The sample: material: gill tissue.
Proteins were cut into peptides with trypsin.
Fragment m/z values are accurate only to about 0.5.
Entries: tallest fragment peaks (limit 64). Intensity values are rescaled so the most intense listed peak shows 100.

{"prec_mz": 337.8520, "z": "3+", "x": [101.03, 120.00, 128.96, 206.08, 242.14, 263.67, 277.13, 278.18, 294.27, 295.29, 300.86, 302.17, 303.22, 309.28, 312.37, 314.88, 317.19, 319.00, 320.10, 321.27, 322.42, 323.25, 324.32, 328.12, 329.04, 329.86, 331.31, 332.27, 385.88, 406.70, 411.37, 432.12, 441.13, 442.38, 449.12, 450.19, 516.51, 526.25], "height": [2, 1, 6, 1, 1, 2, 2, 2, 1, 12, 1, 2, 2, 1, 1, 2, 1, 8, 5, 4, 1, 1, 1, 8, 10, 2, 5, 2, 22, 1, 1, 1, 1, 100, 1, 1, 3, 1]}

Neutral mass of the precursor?
1010.534 Da = 3 × (m/z − 1.00728).

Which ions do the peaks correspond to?
y5++ 328.12 | y6++ +D 385.88 | y7++ +I 442.38 | b2+ +GA 128.96 | a2+ 101.03 | y7+++ or y2-NH3+ 295.29

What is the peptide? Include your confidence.
GAIDMIVHR [high]

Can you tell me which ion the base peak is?
That peak, m/z 442.38, is y7++: the last 7 residues (IDMIVHR), charge 2+.